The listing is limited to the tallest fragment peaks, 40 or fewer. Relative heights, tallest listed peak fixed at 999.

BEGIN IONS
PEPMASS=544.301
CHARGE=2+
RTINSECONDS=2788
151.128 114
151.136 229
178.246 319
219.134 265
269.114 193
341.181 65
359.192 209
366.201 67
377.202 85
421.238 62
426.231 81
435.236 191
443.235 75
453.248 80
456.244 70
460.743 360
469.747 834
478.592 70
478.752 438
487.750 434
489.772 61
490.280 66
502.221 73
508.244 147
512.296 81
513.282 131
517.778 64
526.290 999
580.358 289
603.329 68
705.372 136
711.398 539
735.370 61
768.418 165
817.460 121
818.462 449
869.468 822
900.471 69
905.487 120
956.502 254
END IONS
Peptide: RPVNLMGTSL (99%)
Formula: C46H82N14O14S
Theoretical neutral mass: 1086.5856 Da
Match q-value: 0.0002
Source protein: CDK5 regulatory subunit-associated protein 3 (CDK5RAP3, Q96JB5)
Protein positions: 497-506
Precursor neutral mass: 1086.587 Da
Residues the ladder does not order: R1-V3, N4-L5
Identified fragments: 469.747 b9-H2O 2+ | 869.468 b8 | 711.398 b6 | 478.752 b9 2+ | 580.358 b5 | 219.134 y2 | 956.502 b9 | 359.192 y4-H2O | 435.236 b8 2+ | 768.418 b7 | 508.244 y5 | 377.202 y4 | 426.231 b8-H2O 2+ | 735.370 y7

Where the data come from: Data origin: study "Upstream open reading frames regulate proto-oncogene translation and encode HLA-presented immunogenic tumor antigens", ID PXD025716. Material from Homo sapiens was analysed. Recorded for this sample: material: CD34-enriched hematopoietic progenitor cells from mobilized blood; clinical group: benign (no hematological malignancy); extract: HLA class I peptides (W6/32 immunoaffinity); method: nano-LC-MS/MS, Orbitrap Fusion Lumos, CID, positive. Data were acquired on peptides that had not been treated with a protease. Fragment ions were generated by CID.